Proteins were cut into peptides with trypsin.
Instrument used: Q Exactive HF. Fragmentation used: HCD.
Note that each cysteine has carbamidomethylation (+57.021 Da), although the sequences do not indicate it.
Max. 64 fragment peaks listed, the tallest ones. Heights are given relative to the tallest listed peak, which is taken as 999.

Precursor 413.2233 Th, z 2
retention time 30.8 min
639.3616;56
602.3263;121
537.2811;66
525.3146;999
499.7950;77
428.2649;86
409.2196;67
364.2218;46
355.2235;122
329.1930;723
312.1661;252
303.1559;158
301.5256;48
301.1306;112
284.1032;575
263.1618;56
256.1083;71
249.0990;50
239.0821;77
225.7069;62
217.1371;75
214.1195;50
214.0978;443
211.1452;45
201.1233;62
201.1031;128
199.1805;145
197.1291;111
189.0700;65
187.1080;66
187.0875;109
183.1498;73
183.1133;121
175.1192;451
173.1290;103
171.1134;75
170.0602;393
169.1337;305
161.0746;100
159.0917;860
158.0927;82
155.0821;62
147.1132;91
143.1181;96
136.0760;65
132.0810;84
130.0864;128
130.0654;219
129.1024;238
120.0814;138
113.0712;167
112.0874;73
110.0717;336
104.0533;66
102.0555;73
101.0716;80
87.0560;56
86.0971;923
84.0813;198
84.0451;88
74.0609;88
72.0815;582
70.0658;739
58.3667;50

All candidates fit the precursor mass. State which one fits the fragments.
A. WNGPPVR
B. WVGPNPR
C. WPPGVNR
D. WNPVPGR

D, sequence WNPVPGR. How many b and y ions does each candidate match? 5 for A, 2 for B, 3 for C and 7 for D.

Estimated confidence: very strong, 99%
Peak identities: {"70.07": "imm P", "72.08": "imm V", "87.06": "imm N", "112.09": "imm R-NH3", "155.08": "PG internal", "158.09": "y1-NH3", "159.09": "imm W", "169.13": "PV-CO internal", "175.12": "y1", "197.13": "PV internal", "263.16": "y5++", "284.10": "b2-NH3", "301.13": "b2", "312.17": "y3-NH3", "329.19": "y3", "428.26": "y4", "525.31": "y5", "639.36": "y6"}